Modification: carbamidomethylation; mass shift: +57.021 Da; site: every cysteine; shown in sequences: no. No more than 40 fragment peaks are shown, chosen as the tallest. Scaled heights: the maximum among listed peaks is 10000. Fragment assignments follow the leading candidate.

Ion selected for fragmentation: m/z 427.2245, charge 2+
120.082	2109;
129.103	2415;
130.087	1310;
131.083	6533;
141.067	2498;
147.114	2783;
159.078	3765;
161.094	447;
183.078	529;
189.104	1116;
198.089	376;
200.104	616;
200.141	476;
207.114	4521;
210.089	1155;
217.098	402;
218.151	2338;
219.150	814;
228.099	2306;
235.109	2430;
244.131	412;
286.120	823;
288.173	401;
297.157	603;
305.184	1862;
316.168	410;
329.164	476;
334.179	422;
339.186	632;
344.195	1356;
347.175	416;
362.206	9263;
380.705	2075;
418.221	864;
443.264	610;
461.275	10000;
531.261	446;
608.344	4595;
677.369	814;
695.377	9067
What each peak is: y1+ = 147.11; y2+ = 218.15; y3+ = 305.18; y4+ = 362.21; y5+ = 461.28; y6+ = 608.34; y7+ = 695.38; b2+ = 159.08; y1-H2O+ = 129.10; y1-NH3+ = 130.09; y2-H2O+ = 200.14; y4-H2O+ = 344.20; y5-H2O+ = 443.26; y7-H2O+ = 677.37; y7-H2O++ = 339.19; b2-H2O+ = 141.07; b3-H2O+ = 228.10; b6-H2O+ = 531.26; a2+ = 131.08; precursor-H2O++ = 418.22; int. SF-CO = 207.11; int. SF-H2O = 217.10; int. SF = 235.11; int. VGS = 244.13; int. SFV-H2O = 316.17; int. SFV = 334.18; imm. F = 120.08
Best candidate: GTSFVGSAK, probability 0.99
Mods: none | Calculated monoisotopic mass: 852.4341 Da | Matched intensity: 88% | Backbone bonds with an ion: 7 of 8 | Residues the ladder does not order: G1-T2

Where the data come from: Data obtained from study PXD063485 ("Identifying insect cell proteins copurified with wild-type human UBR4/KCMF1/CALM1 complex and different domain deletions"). The sample originates from Trichoplusia ni. The sample: strain: High Five cells; material: purified recombinant human UBR4/KCMF1/CALM1 complex with copurified insect proteins; extract: HisTrap affinity and size-exclusion purification. Protein digestion was performed with trypsin. Acquired on Orbitrap Exploris 480 with HCD.